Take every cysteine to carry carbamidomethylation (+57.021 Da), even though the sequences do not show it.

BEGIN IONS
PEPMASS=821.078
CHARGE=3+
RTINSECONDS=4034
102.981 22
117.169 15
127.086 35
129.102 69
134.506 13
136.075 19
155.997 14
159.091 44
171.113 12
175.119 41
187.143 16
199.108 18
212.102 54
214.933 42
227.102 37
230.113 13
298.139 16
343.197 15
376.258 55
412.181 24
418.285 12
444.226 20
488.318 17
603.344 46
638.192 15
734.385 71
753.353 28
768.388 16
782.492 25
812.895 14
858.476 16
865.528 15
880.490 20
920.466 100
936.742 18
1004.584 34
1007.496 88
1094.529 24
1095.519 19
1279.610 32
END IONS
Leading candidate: ASALACLK[Acetyl]VPEANSSWMDTVIR (0.99)
Molecular formula: C106H173N29O34S2
Cleavages seen: 12 of 21
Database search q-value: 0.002
Fragment matches: 175.119 y_1, 488.318 y_4, 603.344 y_5, 734.385 y_6, 920.466 y_7, 1007.496 y_8, 1094.529 y_9, 1279.610 y_11, 753.353 y_13++, 768.388 y_20+++, 230.113 b_3, 343.197 b_4, 212.102 b_3-H2O, 199.108 internal PE-CO, 227.102 internal PE, 298.139 internal PEA, 412.181 internal PEAN, 444.226 internal CLK[Acetyl], 159.091 imm. W

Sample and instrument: Species: Mus musculus. Proteolysis was carried out with trypsin. Measured on Q Exactive.